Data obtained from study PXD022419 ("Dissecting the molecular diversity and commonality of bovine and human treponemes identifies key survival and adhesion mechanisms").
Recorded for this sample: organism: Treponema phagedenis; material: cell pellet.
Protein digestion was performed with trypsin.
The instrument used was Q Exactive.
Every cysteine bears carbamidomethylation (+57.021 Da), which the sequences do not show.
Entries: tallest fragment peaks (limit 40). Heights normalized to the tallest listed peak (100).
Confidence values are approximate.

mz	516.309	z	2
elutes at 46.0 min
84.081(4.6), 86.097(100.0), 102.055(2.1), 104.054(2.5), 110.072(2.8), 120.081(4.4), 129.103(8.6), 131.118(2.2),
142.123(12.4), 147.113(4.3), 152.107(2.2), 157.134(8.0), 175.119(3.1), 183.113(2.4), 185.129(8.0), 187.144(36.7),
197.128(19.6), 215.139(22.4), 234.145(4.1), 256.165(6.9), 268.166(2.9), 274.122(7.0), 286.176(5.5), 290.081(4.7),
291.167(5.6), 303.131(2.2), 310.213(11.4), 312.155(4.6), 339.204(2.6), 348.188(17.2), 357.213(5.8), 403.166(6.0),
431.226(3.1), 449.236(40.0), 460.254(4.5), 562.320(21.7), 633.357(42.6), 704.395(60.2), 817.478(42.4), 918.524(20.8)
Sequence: ITLAAITGGSK
Confidence: 99%
Runners-up: none in contention
PTMs: none
Formula: C45H82N12O15
Monoisotopic mass: 1030.6023 Da
Explained intensity: 89%
Cleavages seen: 10 of 10
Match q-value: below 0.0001
Protein match: Cytosol non-specific dipeptidase (FUT82_00095, A0AAE6IR28)
Position in protein: 242-252
Peak assignments: 84.081 is immonium K-NH3, 86.097 is immonium L/I, 129.103 is y1-H2O, 147.113 is y1, 157.134 is internal LA-CO, 185.129 is internal LA, 187.144 is a2, 197.128 is b2-H2O, 215.139 is b2, 234.145 is y2, 256.165 is internal LAA, 268.166 is internal TLA-H2O, 286.176 is internal TLA, 291.167 is y3, 303.131 is internal TGGS, 310.213 is b3-H2O, 348.188 is y4, 357.213 is internal TLAA, 431.226 is y5-H2O, 449.236 is y5, 562.320 is y6, 633.357 is y7, 704.395 is y8, 817.478 is y9, 918.524 is y10